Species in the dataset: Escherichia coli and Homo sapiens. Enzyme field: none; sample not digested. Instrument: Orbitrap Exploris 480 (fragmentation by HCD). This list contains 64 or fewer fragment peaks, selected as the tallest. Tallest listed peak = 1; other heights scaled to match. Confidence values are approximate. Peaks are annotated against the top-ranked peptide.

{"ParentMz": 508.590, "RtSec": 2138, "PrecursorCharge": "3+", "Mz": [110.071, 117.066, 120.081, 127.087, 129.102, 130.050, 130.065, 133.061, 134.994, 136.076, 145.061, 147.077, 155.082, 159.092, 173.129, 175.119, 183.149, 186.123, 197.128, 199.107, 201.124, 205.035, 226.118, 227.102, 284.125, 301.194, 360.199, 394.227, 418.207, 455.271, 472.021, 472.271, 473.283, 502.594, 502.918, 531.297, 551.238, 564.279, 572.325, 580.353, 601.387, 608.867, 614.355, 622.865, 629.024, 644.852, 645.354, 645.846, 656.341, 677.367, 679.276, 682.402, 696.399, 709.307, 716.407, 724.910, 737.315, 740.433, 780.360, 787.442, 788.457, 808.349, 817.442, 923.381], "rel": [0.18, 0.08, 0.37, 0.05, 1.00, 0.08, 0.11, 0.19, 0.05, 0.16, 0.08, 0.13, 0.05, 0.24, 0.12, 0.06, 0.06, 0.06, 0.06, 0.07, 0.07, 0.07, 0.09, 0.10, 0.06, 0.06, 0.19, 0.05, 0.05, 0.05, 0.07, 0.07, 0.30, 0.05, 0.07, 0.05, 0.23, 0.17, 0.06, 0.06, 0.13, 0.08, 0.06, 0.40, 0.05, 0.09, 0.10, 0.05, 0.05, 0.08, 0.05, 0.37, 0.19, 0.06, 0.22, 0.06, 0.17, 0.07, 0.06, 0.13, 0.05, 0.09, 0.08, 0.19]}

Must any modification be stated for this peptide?
None.

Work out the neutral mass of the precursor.
1522.748 Da, from (m/z − 1.00728) × 3.

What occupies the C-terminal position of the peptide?
Arginine (R).

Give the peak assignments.
imm Y at 136.08, imm W at 159.09, y1 at 175.12, y5++ at 301.19, y3 at 360.20, y7++ at 394.23, y4-H2O at 455.27, y4 at 473.28, precursor-H2O+++ at 502.59, precursor-NH3+++ at 502.92, b5 at 551.24, y5 at 601.39, y6 at 716.41, b6 at 737.32, a7 at 780.36, y7 at 787.44, b7 at 808.35, b8 at 923.38

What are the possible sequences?
* RYCAGWADKIQGR, almost certain